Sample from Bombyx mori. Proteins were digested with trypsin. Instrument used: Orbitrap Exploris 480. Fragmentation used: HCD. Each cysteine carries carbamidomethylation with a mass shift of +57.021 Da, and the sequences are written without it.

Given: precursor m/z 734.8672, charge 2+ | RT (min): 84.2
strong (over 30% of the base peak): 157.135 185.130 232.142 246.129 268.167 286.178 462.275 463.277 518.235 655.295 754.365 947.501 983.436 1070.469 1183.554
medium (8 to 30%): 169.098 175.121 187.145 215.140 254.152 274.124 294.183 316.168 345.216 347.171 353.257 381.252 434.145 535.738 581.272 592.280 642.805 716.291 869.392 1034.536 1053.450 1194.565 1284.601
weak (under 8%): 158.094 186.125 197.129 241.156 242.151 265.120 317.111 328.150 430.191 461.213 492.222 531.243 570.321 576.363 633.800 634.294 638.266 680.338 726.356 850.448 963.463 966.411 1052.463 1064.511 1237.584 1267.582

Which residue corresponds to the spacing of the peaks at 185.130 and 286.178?
That is a gap of 101.048, so it matches threonine (T) (residue mass 101.048).

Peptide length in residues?
Peptide length = 14 residues.

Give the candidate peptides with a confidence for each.
- ALTLSNDVHGNDGR: 99%

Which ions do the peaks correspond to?
157.135 [a2] | 158.094 [y1-NH3] | 175.121 [y1] | 185.130 [b2] | 187.145 [internal LT-CO] | 197.129 [internal LT-H2O] | 215.140 [internal LT] | 232.142 [y2] | 268.167 [b3-H2O] | 286.178 [b3] | 317.111 [internal SND] | 347.171 [y3] | 381.252 [b4-H2O] | 461.213 [y4] | 492.222 [y9++] | 518.235 [y5] | 535.738 [y10++] | 592.280 [y11++] | 633.800 [y12-H2O++] | 634.294 [y12-NH3++] | 638.266 [y6-NH3] | 642.805 [y12++] | 655.295 [y6] | 726.356 [parent-NH3++] | 754.365 [y7] | 869.392 [y8] | 966.411 [y9-NH3] | 983.436 [y9] | 1052.463 [y10-H2O] | 1053.450 [y10-NH3] | 1070.469 [y10] | 1183.554 [y11] | 1237.584 [b12] | 1267.582 [y12-NH3] | 1284.601 [y12]

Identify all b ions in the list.
b2, b3 and b12.

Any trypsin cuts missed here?
No missed sites.

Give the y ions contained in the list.
y1, y2, y3, y4, y5, y6, y7, y8, y9, y10, y11 and y12.

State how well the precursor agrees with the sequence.
Theory gives m/z 734.8606; the error is then +9.0 ppm.